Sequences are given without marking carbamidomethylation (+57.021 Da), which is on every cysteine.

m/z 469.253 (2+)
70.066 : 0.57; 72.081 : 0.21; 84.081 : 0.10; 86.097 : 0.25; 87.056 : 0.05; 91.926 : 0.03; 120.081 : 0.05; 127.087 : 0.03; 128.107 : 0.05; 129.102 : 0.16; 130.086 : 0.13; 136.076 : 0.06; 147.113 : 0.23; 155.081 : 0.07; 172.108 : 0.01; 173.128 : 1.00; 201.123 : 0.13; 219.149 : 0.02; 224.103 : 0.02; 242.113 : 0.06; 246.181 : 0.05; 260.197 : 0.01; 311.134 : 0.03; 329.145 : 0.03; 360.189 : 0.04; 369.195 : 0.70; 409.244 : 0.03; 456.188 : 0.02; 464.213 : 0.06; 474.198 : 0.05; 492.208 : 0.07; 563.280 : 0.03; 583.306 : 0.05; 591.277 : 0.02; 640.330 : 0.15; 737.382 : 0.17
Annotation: 70.066 P immonium; 72.081 V immonium; 84.081 K-NH3 immonium; 86.097 L/I immonium; 127.087 int PG-CO; 129.102 y1-H2O; 130.086 y1-NH3; 136.076 Y immonium; 147.113 y1; 155.081 int PG; 173.128 a2; 201.123 b2; 224.103 int PGS-H2O; 242.113 int PGS; 246.181 y2; 329.145 int PGSS; 360.189 y7-H2O^2; 369.195 y7^2; 409.244 y3; 492.208 int PGSSY; 583.306 y5; 591.277 int PGSSYV; 640.330 y6; 737.382 y7
Call: SIPGSSYVK [confident, 99%]
Modified residues: none; Elemental formula: C42H68N10O14; Theoretical neutral mass: 936.4916 Da; Share of listed intensity explained: 92%; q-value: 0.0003; Species: Acetivibrio thermocellus; Precursor neutral mass: 936.491 Da; Residues whose order the peaks leave open: S1-I2

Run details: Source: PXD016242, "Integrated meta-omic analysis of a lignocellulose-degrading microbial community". Conditions of this sample: organism: SEM1b microbial consortium (Ruminiclostridium thermocellum, Coprothermobacter proteolyticus, Methanothermobacter thermautotrophicus and others); material: cells from culture; medium: spruce cellulose medium; time: 13 h. Peptides were generated by digestion with trypsin. Tandem mass spectra were obtained on Q Exactive by means of HCD fragmentation.